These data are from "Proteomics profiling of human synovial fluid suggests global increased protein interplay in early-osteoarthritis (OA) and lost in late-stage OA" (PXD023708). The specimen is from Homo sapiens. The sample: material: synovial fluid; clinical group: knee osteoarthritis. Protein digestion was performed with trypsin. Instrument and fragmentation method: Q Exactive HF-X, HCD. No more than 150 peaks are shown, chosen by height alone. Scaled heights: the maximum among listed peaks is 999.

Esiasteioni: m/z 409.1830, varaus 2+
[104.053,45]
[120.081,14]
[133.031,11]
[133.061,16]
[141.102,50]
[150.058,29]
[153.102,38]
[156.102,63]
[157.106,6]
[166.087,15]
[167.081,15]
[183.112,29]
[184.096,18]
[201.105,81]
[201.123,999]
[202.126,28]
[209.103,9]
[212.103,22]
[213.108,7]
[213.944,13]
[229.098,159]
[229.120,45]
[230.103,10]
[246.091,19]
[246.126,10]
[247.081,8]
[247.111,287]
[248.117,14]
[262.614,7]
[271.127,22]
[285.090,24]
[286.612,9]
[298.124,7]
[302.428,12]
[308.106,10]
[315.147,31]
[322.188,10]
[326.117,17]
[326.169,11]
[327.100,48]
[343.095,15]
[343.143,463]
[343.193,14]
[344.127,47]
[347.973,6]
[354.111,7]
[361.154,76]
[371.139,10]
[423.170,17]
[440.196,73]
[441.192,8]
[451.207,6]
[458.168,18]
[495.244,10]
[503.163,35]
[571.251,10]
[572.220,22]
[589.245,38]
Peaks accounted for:
150.058  y1 +M
247.111  y2 +P
361.154  y3 +N
589.245  y5 +PM
229.120  b2 +DI
326.169  b3 +P
571.251  b5 +MN
229.098  y2-H2O
343.143  y3-H2O
344.127  y3-NH3
572.220  y5-NH3
201.123  a2
212.103  internal NP
246.091  internal MN
440.196  internal PMNP
104.053  Imm-M
202.126  a2 iso1
213.108  internal NP iso1
230.103  y2-H2O iso1
Candidate: DIPMNPM
How sure: 95%
Mods: none; Calculated mass: 816.3510 Da; Bond coverage: 5 of 6; Measured neutral mass: 816.351 Da; Termini: one end was not made by the enzyme